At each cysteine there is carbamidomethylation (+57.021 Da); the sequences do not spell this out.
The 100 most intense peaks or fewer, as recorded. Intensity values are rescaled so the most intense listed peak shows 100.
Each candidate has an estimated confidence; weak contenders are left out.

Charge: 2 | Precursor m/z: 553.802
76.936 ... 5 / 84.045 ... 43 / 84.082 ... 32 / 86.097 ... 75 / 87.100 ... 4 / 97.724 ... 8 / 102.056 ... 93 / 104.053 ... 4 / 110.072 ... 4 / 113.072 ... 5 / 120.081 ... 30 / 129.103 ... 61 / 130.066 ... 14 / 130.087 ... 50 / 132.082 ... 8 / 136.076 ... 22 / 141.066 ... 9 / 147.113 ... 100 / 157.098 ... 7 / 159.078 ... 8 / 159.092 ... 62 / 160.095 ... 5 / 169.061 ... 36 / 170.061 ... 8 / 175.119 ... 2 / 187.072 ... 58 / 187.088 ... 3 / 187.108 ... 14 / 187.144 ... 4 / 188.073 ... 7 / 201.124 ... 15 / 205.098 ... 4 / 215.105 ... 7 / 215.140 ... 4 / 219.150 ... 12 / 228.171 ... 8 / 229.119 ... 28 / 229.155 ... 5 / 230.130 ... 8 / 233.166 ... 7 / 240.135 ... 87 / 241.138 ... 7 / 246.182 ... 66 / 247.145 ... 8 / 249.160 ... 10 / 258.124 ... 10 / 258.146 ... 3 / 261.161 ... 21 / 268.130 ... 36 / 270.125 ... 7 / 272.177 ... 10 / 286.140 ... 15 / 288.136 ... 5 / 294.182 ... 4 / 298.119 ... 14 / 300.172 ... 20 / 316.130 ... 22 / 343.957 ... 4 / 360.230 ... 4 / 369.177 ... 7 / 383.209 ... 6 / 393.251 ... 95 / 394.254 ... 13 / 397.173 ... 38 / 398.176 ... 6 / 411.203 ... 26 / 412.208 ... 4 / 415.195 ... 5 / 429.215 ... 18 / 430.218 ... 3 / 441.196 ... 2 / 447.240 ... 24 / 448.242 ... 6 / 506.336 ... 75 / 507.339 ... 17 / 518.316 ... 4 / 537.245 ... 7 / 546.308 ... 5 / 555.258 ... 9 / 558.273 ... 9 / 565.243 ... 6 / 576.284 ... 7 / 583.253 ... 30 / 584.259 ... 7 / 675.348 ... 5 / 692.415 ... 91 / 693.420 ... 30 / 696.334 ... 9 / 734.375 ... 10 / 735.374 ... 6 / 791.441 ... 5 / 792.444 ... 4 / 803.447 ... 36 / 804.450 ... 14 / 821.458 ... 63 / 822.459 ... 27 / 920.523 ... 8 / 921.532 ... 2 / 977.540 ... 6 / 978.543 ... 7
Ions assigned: 84.045 is imm(E-H2O) | 84.082 is imm(K-NH3) | 86.097 is imm(L/I) | 87.100 is imm(L/I) M+1 | 102.056 is a1 | 120.081 is imm(F) | 129.103 is y1-H2O | 130.087 is y1-NH3 | 147.113 is y1 | 157.098 is int(GV) | 159.078 is a2 | 159.092 is imm(W) | 160.095 is imm(W) M+1 | 169.061 is b2-H2O | 187.072 is b2 | 201.124 is int(VE-CO) | 219.150 is int(FV-CO) | 228.171 is y2-H2O | 229.119 is int(VE) | 229.155 is y2-NH3 | 233.166 is int(LF-CO) | 246.182 is y2 | 247.145 is int(FV) | 258.146 is a3 | 261.161 is int(LF) | 268.130 is b3-H2O | 272.177 is int(WL-CO) | 286.140 is b3 | 288.136 is int(EW-CO) | 298.119 is int(EW-H2O) | 300.172 is int(WL) | 316.130 is int(EW) | 360.230 is int(LFV) | 393.251 is y3 | 394.254 is y3 M+1 | 397.173 is b4-H2O | 398.176 is b4-H2O M+1 | 411.203 is int(EWL-H2O) | 412.208 is int(EWL-H2O) M+1 | 429.215 is int(EWL) | 430.218 is int(EWL) M+1 | 447.240 is int(WLF) | 448.242 is int(WLF) M+1 | 506.336 is y4 | 507.339 is y4 M+1 | 546.308 is int(WLFV) | 576.284 is int(EWLF) | 583.253 is b5-H2O | 584.259 is b5-H2O M+1 | 692.415 is y5 | 693.420 is y5 M+1 | 696.334 is b6-H2O | 803.447 is y6-H2O | 804.450 is y6-H2O M+1 | 821.458 is y6 | 822.459 is y6 M+1 | 920.523 is y7 | 921.532 is y7 M+1 | 977.540 is y8 | 978.543 is y8 M+1
Possible identities:
- EGVEWLFVK 99%
PTMs: none; Molecular formula: C54H79N11O14; Matched intensity: 82%; Cleavages seen: 8 of 8; Protein match: 5'-nucleotidase (NEMVEDRAFT_v1g243427, A7S7S9); Position in protein: 168-176; Precursor neutral mass: 1105.589 Da

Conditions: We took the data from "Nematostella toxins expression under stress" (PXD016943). Taxon: Nematostella vectensis. Proteins were proteolysed with trypsin. The instrument in this experiment was Q Exactive; ions were fragmented by HCD.